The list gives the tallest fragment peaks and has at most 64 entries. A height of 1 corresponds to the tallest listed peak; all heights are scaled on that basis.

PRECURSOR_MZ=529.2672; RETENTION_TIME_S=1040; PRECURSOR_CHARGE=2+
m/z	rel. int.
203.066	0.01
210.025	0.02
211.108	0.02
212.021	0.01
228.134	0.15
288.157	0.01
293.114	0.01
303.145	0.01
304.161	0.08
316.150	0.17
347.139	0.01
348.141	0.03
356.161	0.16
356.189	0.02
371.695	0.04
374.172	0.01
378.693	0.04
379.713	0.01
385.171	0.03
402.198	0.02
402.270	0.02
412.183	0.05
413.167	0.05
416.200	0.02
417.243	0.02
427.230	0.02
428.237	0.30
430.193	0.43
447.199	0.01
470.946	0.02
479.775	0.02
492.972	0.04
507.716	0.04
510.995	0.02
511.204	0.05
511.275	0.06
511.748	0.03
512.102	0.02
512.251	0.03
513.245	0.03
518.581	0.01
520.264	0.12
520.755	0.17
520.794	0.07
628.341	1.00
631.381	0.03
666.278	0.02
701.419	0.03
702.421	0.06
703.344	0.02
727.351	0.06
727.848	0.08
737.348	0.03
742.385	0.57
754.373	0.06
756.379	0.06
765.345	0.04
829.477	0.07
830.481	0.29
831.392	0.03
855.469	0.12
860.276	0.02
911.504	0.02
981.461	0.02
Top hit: SDINPNIER, confident
Mods: none
Mass error: -0.1 ppm
Matched intensity: 66%
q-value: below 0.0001
Precursor neutral mass: 1056.520 Da
Assigned peaks:
- 203.07: b2+
- 228.13: internal IN
- 288.16: a3+
- 304.16: y2+
- 316.15: b3+
- 371.70: y6++
- 402.20: a4+
- 412.18: b4-H2O+
- 413.17: b4-NH3+
- 417.24: y3+
- 428.24: y7++
- 430.19: b4+
- 520.26: prec-H2O++
- 520.76: prec-NH3++
- 628.34: y5+
- 737.35: b7-NH3+
- 742.39: y6+
- 754.37: b7+
- 855.47: y7+

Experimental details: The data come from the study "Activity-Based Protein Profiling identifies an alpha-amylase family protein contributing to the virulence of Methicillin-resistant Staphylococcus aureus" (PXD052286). Sample origin: Staphylococcus aureus. The sample: strain: USA300 JE2; material: cells; medium: tryptic soy agar with 100 mM MgCl2; time: 24 h growth; extract: streptavidin enrichment of probe-labelled proteins. The digesting enzyme was trypsin. Instrument = LTQ Orbitrap; fragmentation = CID.